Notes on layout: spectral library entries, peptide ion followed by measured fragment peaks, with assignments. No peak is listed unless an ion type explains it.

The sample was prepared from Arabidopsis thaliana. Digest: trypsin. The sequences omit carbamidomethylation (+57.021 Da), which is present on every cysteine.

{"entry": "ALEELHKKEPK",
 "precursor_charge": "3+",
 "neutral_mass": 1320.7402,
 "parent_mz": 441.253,
 "x": [102.055,110.072,129.103,130.087,147.113,157.134,185.129,226.156,244.166,251.151,374.724,435.253,560.315,569.318,625.858,629.391],
 "rel": [314,135,999,122,144,652,148,96,375,58,41,54,233,439,147,80],
 "ann": ["imm(E)","imm(H)","y1-H2O","y1-NH3","y1","a2","b2","y2-H2O","y2","y4++","y6-H2O++","precursor-H2O+++","y9-H2O++","y9++","y10++","y5"]}
Est. probability: 98%

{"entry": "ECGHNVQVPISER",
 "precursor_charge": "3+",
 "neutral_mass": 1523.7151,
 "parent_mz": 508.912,
 "x": [110.072,158.091,175.119,301.168,340.132,391.193,413.169,484.163,504.275,580.192,584.296,601.329,679.259,697.269,700.391,807.316,825.332],
 "rel": [258,60,257,118,83,199,54,46,138,147,65,999,142,102,55,118,154],
 "ann": ["imm(H)","y1-NH3","y1","y5++","b6-H2O++","y3","b7++","b4","y4","b5-H2O","y5-NH3","y5","b6-H2O","b6","y6","b7-H2O","b7"]}
Est. probability: 99%

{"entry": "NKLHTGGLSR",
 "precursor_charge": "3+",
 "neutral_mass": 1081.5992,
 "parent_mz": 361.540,
 "x": [84.081,86.097,87.056,110.071,112.087,158.092,175.119,226.117,245.129,262.149,355.189,364.194,411.734,432.259,475.779,484.784,489.278,493.283,590.322,727.382],
 "rel": [999,918,204,622,106,68,344,60,58,129,134,87,157,158,84,65,504,119,205,133],
 "ann": ["imm(K-NH3)","imm(L/I)","a1","imm(H)","imm(R-NH3)","y1-NH3","y1","b2-NH3","y2-NH3","y2","y7-H2O++","y7++","y8-H2O++","y4","y9-H2O++","y9++","y5","b4","y6","y7"]}
Est. probability: 99%